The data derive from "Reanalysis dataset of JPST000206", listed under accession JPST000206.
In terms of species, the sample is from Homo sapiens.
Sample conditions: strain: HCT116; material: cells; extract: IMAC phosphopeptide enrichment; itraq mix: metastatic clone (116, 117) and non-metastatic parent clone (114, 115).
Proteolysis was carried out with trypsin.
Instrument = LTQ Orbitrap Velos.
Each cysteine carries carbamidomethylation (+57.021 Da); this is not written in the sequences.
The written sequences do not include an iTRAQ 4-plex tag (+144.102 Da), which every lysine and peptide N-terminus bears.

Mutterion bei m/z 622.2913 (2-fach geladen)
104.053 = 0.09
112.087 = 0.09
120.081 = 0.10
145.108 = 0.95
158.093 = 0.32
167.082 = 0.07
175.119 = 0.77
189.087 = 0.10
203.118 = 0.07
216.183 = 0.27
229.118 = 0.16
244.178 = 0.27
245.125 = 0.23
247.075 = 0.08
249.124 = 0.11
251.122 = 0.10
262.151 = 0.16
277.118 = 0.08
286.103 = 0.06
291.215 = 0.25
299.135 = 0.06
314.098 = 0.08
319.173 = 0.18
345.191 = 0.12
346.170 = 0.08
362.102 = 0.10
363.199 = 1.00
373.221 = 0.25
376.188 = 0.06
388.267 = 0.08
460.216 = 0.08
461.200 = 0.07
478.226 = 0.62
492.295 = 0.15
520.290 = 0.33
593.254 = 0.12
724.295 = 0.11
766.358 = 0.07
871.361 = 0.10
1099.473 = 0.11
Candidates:
  VEFMDDTSR [very strong, 99%]
Calculated monoisotopic mass: 1242.5672 Da
Explained intensity: 84%
Bond coverage: 8 of 8
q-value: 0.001
Organism: Homo sapiens
Measured neutral mass: 1242.568 Da
Order not fixed by the main ion series: none
Peak labels: 104.053: imm M | 112.087: imm R-NH3 | 120.081: imm F | 145.108: whole tag | 158.093: y1-NH3 | 175.119: y1 | 189.087: TS internal | 216.183: a1 | 244.178: b1 | 245.125: y2-NH3 | 247.075: MD internal | 249.124: EF-CO internal | 262.151: y2 | 277.118: EF internal | 345.191: y3-H2O | 346.170: y3-NH3 | 362.102: MDD internal | 363.199: y3 | 373.221: b2 | 460.216: y4-H2O | 461.200: y4-NH3 | 478.226: y4 | 492.295: a3 | 520.290: b3 | 593.254: y5 | 724.295: y6 | 766.358: b5 | 871.361: y7